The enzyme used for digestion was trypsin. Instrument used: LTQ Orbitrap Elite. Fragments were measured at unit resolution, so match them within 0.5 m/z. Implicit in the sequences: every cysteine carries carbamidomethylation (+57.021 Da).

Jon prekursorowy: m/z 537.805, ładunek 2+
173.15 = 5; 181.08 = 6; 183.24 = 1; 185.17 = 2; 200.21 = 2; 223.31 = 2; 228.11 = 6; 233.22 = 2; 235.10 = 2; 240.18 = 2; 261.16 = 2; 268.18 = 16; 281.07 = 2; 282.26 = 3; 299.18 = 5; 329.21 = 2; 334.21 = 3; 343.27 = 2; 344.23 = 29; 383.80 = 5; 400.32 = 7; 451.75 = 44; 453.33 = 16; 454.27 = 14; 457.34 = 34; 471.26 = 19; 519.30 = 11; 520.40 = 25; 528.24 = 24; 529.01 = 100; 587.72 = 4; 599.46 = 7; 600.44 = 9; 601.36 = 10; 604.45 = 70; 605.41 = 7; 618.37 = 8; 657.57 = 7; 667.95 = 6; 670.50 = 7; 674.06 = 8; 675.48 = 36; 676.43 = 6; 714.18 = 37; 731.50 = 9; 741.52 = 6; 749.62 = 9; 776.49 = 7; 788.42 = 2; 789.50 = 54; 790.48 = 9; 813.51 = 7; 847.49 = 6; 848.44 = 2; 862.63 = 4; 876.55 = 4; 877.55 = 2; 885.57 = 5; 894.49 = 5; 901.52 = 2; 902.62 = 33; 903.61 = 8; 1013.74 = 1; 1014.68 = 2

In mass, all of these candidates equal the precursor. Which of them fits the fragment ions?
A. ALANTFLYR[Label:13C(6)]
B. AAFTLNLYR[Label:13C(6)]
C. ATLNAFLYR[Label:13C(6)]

C
In terms of matched b and y ions, the counts are 9 for A, 6 for B and 14 for C.

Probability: 99%
Ions assigned:
* 181.08 = y1
* 344.23 = y2
* 457.34 = y3
* 604.45 = y4
* 675.48 = y5
* 789.50 = y6
* 902.62 = y7
* 451.75 = y7 2+
* 173.15 = b2
* 400.32 = b4
* 471.26 = b5
* 618.37 = b6
* 731.50 = b7
* 894.49 = b8
* 885.57 = y7-NH3
* 268.18 = b3-H2O
* 453.33 = b5-H2O
* 600.44 = b6-H2O
* 601.36 = b6-NH3
* 876.55 = b8-H2O
* 529.01 = p-H2O 2+
* 605.41 = y4 iso1
* 676.43 = y5 iso1
* 790.48 = y6 iso1
* 903.61 = y7 iso1